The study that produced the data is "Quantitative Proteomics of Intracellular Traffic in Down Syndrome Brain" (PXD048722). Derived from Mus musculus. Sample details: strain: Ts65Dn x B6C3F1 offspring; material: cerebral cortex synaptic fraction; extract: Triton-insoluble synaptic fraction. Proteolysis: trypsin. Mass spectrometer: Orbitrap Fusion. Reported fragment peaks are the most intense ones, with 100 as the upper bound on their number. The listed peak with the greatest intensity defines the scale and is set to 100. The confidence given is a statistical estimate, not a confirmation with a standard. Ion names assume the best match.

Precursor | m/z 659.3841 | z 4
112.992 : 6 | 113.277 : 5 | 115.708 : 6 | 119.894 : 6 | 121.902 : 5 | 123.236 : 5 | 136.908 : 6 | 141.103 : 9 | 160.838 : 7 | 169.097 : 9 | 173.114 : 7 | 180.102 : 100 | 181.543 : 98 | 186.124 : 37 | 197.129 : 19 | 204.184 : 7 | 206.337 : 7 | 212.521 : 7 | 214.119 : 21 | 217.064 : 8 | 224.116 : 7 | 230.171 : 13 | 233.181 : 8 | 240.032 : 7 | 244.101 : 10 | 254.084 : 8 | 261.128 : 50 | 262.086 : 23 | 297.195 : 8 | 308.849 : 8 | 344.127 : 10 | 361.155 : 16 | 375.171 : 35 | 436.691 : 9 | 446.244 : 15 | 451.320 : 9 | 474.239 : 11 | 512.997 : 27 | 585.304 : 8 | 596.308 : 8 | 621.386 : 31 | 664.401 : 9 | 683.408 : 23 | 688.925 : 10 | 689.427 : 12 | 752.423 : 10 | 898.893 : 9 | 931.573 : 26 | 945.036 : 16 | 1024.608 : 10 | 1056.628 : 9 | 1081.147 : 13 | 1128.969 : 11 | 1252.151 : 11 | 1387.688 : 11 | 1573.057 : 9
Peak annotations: 451.320: y1; 512.997: y8(3+); 931.573: y11(2+); 621.386: y11(3+); 664.401: y12(3+); 1024.608: y13(2+); 683.408: y13(3+); 1081.147: y14(2+); 261.128: b2; 375.171: b3; 474.239: b4; 197.129: b2-64; 446.244: a4; 361.155: internal M[Oxidation]NV
Match: IM[Oxidation]NVIGEPIDERGPIK[TMTpro]TK[TMTpro]
Conf.: fairly confident
PTMs: oxidation on M2, a TMTpro tag on K16 and a TMTpro tag on K18; Formula: C104[13C]14H202N26[15N]4O34S; Theoretical neutral mass: 2633.5072 Da; Bonds covered: 8 of 17; Protein's organism: Mus musculus; Precursor neutral mass: 2633.507 Da; Residues the ladder does not order: I1-M2, P8-D10, E11-T17